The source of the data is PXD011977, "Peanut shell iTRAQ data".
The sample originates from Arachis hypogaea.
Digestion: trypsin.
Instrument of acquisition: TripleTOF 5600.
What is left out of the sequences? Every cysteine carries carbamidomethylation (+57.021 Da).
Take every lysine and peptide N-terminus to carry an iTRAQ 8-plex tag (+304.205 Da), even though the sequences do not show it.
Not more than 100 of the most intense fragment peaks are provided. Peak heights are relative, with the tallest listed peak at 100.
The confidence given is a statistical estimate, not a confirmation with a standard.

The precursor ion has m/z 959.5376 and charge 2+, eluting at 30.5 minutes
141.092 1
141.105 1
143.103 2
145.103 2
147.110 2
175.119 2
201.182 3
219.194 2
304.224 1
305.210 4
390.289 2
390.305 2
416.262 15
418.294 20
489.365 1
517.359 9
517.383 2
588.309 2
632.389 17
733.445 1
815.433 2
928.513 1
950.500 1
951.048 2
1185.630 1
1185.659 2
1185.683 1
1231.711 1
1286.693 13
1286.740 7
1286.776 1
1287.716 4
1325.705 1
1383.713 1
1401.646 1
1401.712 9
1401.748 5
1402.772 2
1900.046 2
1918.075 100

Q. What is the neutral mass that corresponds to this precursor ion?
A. 1917.061 Da, obtained as 2 × (m/z − 1.00728).

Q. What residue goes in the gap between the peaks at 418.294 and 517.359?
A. Gap 99.065: valine (V), residue mass 99.068.

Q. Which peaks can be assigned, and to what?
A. 175.119 y1, 416.262 y4, 588.309 y6, 815.433 y8, 928.513 y9, 1185.659 y12, 1286.693 y13, 1401.748 y14, 418.294 b1, 517.359 b2, 632.389 b3, 733.445 b4, 1231.711 b9, 1383.713 y14-H2O, 390.305 a1, 489.365 a2, 951.048 prec-NH3^2, 1918.075 prec, 305.210 whole tag

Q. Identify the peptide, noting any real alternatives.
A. IVN[+0.9840]TGTVLQVGDGIAR (99%)